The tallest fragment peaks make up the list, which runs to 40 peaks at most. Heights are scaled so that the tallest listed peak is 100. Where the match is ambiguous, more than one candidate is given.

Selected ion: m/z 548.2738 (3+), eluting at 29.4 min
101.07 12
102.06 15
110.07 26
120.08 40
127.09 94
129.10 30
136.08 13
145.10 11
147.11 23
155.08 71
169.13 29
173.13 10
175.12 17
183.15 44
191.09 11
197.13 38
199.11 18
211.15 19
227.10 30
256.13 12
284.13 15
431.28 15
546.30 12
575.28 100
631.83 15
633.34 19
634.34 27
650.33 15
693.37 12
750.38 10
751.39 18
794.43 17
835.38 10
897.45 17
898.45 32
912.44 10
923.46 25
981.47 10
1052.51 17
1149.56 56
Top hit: GPEPLPEETFDKQR
Assignment confidence: 90%
Modifications: none
Formula: C72H111N19O25
Calculated mass: 1641.7999 Da
Intensity explained: 65%
Residues the ladder does not order: G1-P2, K12-Q13
Ion assignments: 101.07 = immonium Q | 102.06 = immonium E | 120.08 = immonium F | 127.09 = a2 | 155.08 = b2 | 175.12 = y1 | 183.15 = internal PL-CO | 199.11 = internal PE-CO | 211.15 = internal PL | 227.10 = internal PE | 256.13 = a3 | 284.13 = b3 | 431.28 = y3 | 546.30 = y4 | 575.28 = y9++ | 631.83 = y10++ | 693.37 = y5 | 794.43 = y6 | 923.46 = y7 | 1052.51 = y8 | 1149.56 = y9

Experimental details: Species of origin: Saccharomyces cerevisiae. Conditions of this sample: material: mitochondria; genotype: fmp40 deletion; method: Orbitrap Exploris 480, DDA positive mode. The protein sample was treated with trypsin for digestion. The fragments were produced by HCD.